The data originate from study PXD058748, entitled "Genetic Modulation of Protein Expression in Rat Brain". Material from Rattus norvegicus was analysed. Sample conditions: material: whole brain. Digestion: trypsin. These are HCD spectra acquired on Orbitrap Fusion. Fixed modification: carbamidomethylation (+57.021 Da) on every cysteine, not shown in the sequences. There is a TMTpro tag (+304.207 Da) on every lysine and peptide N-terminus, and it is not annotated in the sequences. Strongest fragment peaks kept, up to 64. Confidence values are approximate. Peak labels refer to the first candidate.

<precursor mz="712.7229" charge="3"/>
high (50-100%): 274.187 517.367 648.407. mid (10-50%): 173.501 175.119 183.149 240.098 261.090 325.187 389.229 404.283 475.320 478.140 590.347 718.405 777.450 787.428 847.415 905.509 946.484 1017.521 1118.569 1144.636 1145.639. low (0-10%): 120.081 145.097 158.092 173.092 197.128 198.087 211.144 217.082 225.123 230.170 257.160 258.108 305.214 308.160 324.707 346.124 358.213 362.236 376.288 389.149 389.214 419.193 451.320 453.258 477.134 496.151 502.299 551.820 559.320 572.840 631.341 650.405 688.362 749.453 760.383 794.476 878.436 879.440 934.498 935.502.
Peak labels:
175.119,y1 +R
274.187,y2 +V
389.214,y3 +D
502.299,y4 +L
631.341,y5 +E
760.383,y6 +E
847.415,y7 +S
946.484,y8 +V
1017.521,y9 +A
1118.569,y10 +T
404.283,b1 +V
517.367,b2 +L
648.407,b3 +M
777.450,b4 +E
905.509,b5 +Q
158.092,y1-NH3
257.160,y2-NH3
376.288,a1
749.453,a4
145.097,internal TA-CO
173.092,internal TA
217.082,internal SE
240.098,internal EQ-H2O
258.108,internal EQ
261.090,internal ME
346.124,internal SEE
389.149,internal MEQ
305.214,intact tag
Possible identities:
#1 VLMEQLTAVSEELDVR, 99%
Formula: C86[13C]7H159N21[15N]2O31S
Theoretical neutral mass: 2135.1469 Da
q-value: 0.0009
Measured neutral mass: 2135.147 Da
Order not shown by the fragments: none